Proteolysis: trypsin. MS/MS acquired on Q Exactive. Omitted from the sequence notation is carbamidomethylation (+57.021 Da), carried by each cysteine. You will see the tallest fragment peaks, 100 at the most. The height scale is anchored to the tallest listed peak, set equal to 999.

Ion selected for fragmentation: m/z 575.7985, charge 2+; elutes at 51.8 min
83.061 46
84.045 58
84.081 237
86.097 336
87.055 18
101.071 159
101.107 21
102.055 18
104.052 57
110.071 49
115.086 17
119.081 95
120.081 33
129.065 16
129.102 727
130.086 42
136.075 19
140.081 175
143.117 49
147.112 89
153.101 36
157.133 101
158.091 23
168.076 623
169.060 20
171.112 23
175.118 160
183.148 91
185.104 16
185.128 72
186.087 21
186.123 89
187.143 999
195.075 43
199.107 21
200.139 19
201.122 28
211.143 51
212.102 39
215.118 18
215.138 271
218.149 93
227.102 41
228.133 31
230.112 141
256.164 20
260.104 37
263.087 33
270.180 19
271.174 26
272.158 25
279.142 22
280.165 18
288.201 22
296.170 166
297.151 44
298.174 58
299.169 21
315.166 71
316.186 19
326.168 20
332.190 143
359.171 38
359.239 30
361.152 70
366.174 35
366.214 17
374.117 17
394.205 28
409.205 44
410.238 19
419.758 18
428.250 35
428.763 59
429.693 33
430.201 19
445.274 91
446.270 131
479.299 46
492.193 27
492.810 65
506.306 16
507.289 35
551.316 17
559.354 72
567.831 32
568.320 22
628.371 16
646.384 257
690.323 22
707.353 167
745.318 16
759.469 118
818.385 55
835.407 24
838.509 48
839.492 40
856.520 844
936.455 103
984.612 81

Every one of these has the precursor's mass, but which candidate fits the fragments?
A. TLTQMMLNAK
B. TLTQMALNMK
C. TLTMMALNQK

A, peptide TLTQMMLNAK. Matches (b and y ions) = 9 for A, 6 for B and 5 for C.

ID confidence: 99%
Ion assignments:
mz,ion
147.11,y1
218.15,y2
332.19,y3
445.27,y4
707.35,y6
835.41,y7
936.46,y8
215.14,b2
316.19,b3
129.10,y1-H2O
130.09,y1-NH3
200.14,y2-H2O
201.12,y2-NH3
315.17,y3-NH3
428.25,y4-NH3
690.32,y6-NH3
818.39,y7-NH3
298.17,b3-H2O
187.14,a2
299.17,int LNA
359.17,int MLN
361.15,int TQM
492.19,int TQMM
84.05,Q-NH3 immonium
84.08,K-NH3 immonium
86.10,L/I immonium
87.06,N immonium
101.07,Q immonium
101.11,K immonium
104.05,M immonium